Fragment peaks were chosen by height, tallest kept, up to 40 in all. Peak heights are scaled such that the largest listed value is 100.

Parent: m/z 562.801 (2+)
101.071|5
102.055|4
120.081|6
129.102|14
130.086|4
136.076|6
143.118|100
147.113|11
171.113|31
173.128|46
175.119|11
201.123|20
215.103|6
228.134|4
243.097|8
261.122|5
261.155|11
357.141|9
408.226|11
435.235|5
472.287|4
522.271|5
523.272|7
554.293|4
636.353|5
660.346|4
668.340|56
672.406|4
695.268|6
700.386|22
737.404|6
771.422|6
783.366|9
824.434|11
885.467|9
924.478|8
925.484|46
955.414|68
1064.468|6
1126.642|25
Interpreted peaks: {"175.119": "y(1) +R", "435.235": "y(3) +PY", "522.271": "y(4) +S", "924.478": "y(8)", "201.123": "b(2) +TV", "173.128": "a(2)", "554.293": "p-NH3(2+)", "136.076": "immonium Y"}
Match: TVTSTLSPYR, probability 0.90
Calculated mass: 1123.5873 Da
Bonds covered: 4 of 9
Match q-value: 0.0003
Neutral mass: 1123.587 Da

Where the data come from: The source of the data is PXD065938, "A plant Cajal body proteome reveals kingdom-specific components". Origin (species): Nicotiana benthamiana. Sample conditions: material: leaf nuclear fractions and isolated Cajal bodies; extract: fluorescence-activated sorted nuclei and particles, crosslink reversed; method: label-free, Orbitrap Exploris 480, top20 HCD; pooled peak list. Digestion of the proteins employed trypsin. Charge deconvolution was applied to those fragments whose charge was readable.